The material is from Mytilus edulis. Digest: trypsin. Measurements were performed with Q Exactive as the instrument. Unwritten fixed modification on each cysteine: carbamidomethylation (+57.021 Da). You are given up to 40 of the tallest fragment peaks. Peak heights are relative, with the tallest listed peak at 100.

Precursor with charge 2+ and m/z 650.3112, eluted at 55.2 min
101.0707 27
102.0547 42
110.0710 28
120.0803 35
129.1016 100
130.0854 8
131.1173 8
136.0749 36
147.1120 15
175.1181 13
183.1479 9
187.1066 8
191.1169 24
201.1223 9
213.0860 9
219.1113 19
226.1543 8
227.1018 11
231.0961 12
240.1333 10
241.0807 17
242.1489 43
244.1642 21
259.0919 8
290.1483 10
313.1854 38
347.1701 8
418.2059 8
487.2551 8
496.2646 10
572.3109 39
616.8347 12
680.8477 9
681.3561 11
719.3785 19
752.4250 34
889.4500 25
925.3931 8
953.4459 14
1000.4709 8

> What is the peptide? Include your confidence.
* AFQSM[Oxidation]FPAQTR - very high, 99%

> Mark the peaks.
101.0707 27 immonium Q
102.0547 42 ?
110.0710 28 ?
120.0803 35 immonium F
129.1016 100 ?
130.0854 8 ?
131.1173 8 ?
136.0749 36 ?
147.1120 15 ?
175.1181 13 y1
183.1479 9 ?
187.1066 8 ?
191.1169 24 a2
201.1223 9 ?
213.0860 9 ?
219.1113 19 b2
226.1543 8 ?
227.1018 11 ?
231.0961 12 ?
240.1333 10 ?
241.0807 17 ?
242.1489 43 ?
244.1642 21 ?
259.0919 8 ?
290.1483 10 ?
313.1854 38 ?
347.1701 8 b3
418.2059 8 ?
487.2551 8 ?
496.2646 10 ?
572.3109 39 y5
616.8347 12 ?
680.8477 9 ?
681.3561 11 ?
719.3785 19 y6
752.4250 34 ?
889.4500 25 y8-CH4SO
925.3931 8 ?
953.4459 14 y8
1000.4709 8 ?

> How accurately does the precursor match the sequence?
The error is +0.1 ppm, given a calculated m/z of 650.3112.

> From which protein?
TOR1AIP (MEDL_7376, A0A8S3Q991), residues 147 to 157.

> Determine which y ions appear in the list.
y1, y5, y6 and y8.